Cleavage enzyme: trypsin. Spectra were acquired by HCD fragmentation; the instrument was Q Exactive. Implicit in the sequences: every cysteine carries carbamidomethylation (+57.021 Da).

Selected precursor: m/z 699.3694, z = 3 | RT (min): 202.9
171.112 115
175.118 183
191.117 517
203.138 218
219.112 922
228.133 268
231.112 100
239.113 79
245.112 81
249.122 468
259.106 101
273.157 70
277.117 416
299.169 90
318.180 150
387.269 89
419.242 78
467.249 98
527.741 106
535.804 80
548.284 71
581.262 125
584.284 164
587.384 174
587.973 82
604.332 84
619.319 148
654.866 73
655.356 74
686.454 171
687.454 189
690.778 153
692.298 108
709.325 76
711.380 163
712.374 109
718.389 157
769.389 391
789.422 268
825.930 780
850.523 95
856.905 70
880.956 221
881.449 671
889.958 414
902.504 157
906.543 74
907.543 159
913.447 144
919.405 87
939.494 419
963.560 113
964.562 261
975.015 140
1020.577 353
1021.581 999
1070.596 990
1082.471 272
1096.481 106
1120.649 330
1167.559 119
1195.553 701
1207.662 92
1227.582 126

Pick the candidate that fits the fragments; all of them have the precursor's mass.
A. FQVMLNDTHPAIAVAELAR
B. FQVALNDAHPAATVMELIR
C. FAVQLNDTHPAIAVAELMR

Answer: C
Matched b and y ions: 4 for A, 6 for B and 19 for C.

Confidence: 99%
What each peak is: 1070.596 (y10), 219.112 (b2), 825.930 (y15++), 881.449 (y16-NH3++), 191.117 (a2), 939.494 (y17++), 889.958 (y16++), 769.389 (y14++), 789.422 (y7), 228.133 (VQ internal), 880.956 (y16-H2O++), 175.118 (y1), 718.389 (y6), 902.504 (y8), 318.180 (b3), 619.319 (y5), 975.015 (y18++), 171.112 (AV internal), 712.374 (y13++), 1207.662 (y11), 299.169 (AVQ internal), 604.332 (y11++), 535.804 (y10++), 239.113 (TH internal), 419.242 (y3), 655.356 (b6-H2O), 548.284 (y4)
Likely interfering peptide: EFVGGGYVTVLVR, charge 2, m/z 698.38; its peaks: 277.117 (b2), 387.269 (y3), 587.384 (y5), 686.454 (y6), 963.560 (y9), 1020.577 (y10)